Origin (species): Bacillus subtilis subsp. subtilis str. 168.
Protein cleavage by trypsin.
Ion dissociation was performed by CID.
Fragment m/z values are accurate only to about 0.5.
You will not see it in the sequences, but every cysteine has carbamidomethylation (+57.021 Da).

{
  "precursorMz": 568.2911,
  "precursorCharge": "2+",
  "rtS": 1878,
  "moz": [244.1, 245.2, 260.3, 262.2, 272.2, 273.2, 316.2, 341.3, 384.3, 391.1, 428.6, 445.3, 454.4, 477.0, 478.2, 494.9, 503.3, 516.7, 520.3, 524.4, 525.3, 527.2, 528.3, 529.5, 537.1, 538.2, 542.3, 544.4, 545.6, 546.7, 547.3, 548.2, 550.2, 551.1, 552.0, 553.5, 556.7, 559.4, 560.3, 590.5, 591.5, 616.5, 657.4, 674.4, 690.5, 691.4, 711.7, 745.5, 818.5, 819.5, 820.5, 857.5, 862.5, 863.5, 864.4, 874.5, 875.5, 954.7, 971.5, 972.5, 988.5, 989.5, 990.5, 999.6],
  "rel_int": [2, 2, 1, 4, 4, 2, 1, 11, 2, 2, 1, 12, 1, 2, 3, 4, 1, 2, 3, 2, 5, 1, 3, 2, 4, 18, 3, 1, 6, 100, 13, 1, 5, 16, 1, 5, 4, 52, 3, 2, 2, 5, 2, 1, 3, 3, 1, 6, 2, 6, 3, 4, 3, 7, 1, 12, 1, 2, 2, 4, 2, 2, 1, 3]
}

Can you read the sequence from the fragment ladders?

With m/z 568.2911 and charge 2+, the precursor has a neutral mass of 1134.568 Da.

y ions: C-terminus first, starting mass water plus a proton (19.018):
y2 260.3: +241.3 = perhaps K/Q + L/I (order unknown)
y4 445.3: +185.0 = perhaps A + N, or G + K/Q (order unknown)
y(n) 616.5: +171.2 = perhaps G + N (order unknown)
y(n) 745.5: +129.0 = E
y(n) 874.5: +129.0 = E
y(n) 988.5: +114.0 = N
From the final y ion to the full peptide (MH+): 147.1 = F

Here is the b series, read from the N-terminus and starting from a proton (1.007):
b2 262.2: +261.2 = perhaps C(+57.02) + T, or F + N, or M(+15.99) + N (order unknown)
b4 520.3: +258.1 = a mass that would fit E + E
b(n) 691.4: +171.1 = perhaps G + N (order unknown)
b(n) 989.5: +298.1 = a stretch that the mass alone does not identify
From the last b ion up to MH+ less water: 128.1 = K/Q

Between the cleavages of b 989.5 and y 260.3, by the precursor mass: 113.2 = L/I

These singly charged ions give only part of the sequence: FNEE[171.1 Da][185.0 Da]L(K/Q). Read L as L or I.

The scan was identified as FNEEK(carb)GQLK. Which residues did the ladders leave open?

K(carb) weighs 171.101, for the gap of 171.1.
GQ weighs 185.080, for the gap of 185.0.
Whole peptide: calculated 1134.567 Da, measured 1134.568.

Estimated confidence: good
Fragment ions: 559.4 -> precursor-H2O++ | 874.5 -> y7 | 445.3 -> y4 | 745.5 -> y6 | 616.5 -> y5 | 972.5 -> b8-NH3 | 857.5 -> y7-NH3 | 262.2 -> b2 | 494.9 -> y8++ | 691.4 -> b5 | 520.3 -> b4 | 989.5 -> b8 | 988.5 -> y8 | 260.3 -> y2 | 875.5 -> y7 M+1 | 990.5 -> b8 M+1